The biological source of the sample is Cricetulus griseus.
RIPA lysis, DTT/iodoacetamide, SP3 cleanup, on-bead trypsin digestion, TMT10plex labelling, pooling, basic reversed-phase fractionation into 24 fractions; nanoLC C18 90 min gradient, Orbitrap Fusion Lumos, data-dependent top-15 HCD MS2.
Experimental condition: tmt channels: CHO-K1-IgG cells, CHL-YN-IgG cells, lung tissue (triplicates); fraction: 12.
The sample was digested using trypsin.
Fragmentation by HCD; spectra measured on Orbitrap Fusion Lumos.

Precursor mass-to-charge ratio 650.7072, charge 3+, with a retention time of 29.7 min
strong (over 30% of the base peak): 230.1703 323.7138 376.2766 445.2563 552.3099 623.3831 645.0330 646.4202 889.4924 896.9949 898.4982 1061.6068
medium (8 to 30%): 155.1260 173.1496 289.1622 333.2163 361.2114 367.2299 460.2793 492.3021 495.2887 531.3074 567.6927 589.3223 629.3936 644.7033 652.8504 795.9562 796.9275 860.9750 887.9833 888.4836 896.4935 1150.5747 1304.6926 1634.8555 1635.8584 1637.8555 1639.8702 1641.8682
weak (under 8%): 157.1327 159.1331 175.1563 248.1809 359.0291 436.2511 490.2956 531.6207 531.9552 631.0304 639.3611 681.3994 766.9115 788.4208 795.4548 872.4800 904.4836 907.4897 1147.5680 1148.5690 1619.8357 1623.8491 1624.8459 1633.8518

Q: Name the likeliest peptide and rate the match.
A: [+229.1629]-MVEK[+229.1629]DQDGGRK[+229.1629]
Assignment confidence: very high

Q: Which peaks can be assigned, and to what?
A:
- tag ion, 230.1703
- y(4) 2+, 323.7138
- a(1), 333.2163
- b(1), 361.2114
- y(1), 376.2766
- y(6)-H2O 2+, 436.2511
- y(6) 2+, 445.2563
- b(2), 460.2793
- b(5) 2+, 531.3074
- b(3), 589.3223
- y(4)-NH3, 629.3936
- p-H2O 3+, 644.7033
- p-NH3 3+, 645.0330
- y(4), 646.4202
- b(7) 2+, 652.8504
- y(8) 2+, 681.3994
- y(10) 2+, 795.4548
- y(10) 2+ 13C, 795.9562
- y(6)-NH3, 872.4800
- b(5), 1061.6068
- b(7), 1304.6926

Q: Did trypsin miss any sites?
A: Yes, 2: after K4 and R10.